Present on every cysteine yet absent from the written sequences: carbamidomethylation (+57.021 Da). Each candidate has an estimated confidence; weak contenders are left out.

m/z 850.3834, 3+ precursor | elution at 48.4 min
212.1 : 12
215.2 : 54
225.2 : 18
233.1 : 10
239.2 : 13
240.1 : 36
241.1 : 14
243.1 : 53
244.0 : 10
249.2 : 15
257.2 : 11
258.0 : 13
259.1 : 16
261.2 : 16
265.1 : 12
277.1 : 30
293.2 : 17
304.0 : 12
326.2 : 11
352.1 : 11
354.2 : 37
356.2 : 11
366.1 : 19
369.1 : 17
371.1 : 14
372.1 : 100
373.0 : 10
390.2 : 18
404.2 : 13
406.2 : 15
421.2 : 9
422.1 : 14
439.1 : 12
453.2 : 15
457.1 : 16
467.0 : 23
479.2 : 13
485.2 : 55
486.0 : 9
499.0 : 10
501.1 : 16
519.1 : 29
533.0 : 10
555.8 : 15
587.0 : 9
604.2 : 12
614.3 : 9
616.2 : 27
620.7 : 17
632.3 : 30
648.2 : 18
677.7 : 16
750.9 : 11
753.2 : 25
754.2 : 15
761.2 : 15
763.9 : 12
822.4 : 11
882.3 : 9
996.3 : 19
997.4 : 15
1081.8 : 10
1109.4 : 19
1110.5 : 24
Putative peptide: LEQQEYEEFLMLNEHYYDR, probability 0.99
Calculated mass: 2548.1217 Da; Explained intensity: 29%; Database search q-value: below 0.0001; Protein match: Uric acid degradation bifunctional protein PucL (pucL, O32141); Observed mass: 2548.128 Da
Annotation: a2 215.2, b2 243.1, b3-17 354.2, b3 371.1, y3 453.2, y4 616.2, y9(2+) 620.7, y10(2+) 677.7, y11(2+) 750.9, y5 753.2, y5+i 754.2, y6 882.3, y7 996.3, y7+i 997.4, y8 1109.4

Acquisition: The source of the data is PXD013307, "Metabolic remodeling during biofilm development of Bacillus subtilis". Derived from Bacillus subtilis subsp. subtilis NCIB 3610 = ATCC 6051 = DSM 10. Sample conditions: strain: NCIB 3610; material: pellicle biofilm cells; time: 28 h. Digestion: trypsin. The data were collected using HCD fragmentation. Fragment m/z values are accurate only to about 0.5.